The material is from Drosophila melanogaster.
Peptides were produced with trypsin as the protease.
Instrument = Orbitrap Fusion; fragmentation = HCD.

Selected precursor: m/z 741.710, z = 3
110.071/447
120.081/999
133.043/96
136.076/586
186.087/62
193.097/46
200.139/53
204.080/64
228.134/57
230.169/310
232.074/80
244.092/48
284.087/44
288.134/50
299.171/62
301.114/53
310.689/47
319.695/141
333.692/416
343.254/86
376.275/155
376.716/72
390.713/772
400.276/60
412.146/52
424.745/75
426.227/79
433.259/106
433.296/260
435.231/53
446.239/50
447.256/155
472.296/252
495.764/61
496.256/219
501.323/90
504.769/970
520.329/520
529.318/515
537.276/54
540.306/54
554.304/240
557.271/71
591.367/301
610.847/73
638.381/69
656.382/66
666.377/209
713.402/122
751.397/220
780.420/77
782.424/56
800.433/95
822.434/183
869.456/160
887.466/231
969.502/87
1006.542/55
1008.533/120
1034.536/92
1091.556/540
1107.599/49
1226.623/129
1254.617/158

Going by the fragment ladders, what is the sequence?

A precursor at m/z 741.710 with charge 3+ means a neutral mass of 2222.108 Da.

y series, reading in from the C-terminus, initial value water plus a proton (19.018):
y1 376.275: +357.257 = K(+229.16)
y2 433.296: +57.021 = G
y3 520.329: +87.033 = S
y4 591.367: +71.038 = A
y5 751.397: +160.030 = C(+57.02)
y6 822.434: +71.037 = A
y7 969.502: +147.068 = F
Last y -> MH+ (whole peptide): 1253.61 = a gap, not read here

b series, read from the N-terminus, starting from a proton (1.007):
b1 343.254: +342.247 = L/I with the terminal +229.16
b2 472.296: +129.042 = E
b4 656.382: +184.086 = possibly P + S
b5 713.402: +57.020 = G
b6 800.433: +87.031 = S
b7 887.466: +87.033 = S
b8 1034.536: +147.070 = F
b9 1091.556: +57.020 = G
b10 1254.617: +163.061 = Y

Putting the steps together: [+229.1629]-LE[184.086 Da]GSSFGYFAC[+57.0215]ASGK[+229.1629]. This is not a full sequence. I and L are not distinguished.

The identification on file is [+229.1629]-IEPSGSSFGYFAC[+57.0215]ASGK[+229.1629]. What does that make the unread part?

184.086: PS, 184.085 by calculation
Whole peptide: calculated 2222.108 Da, measured 2222.108.

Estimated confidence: 0.99
Identified fragments: 376.275 y1 +K[+229.1629], 433.296 y2 +G, 520.329 y3 +S, 591.367 y4 +A, 751.397 y5 +C[+57.0215], 822.434 y6 +A, 969.502 y7 +F, 343.254 b1 +[+229.1629]-I, 472.296 b2 +E, 656.382 b4 +PS, 713.402 b5 +G, 800.433 b6 +S, 887.466 b7 +S, 1034.536 b8 +F, 1091.556 b9 +G, 1254.617 b10 +Y, 782.424 b6-H2O, 869.456 b7-H2O, 1006.542 a8, 1226.623 a10, 204.080 internal AC[+57.0215]-CO, 232.074 internal AC[+57.0215], 120.081 F immonium, 133.043 C(cam) immonium, 136.076 Y immonium, 230.169 tag ion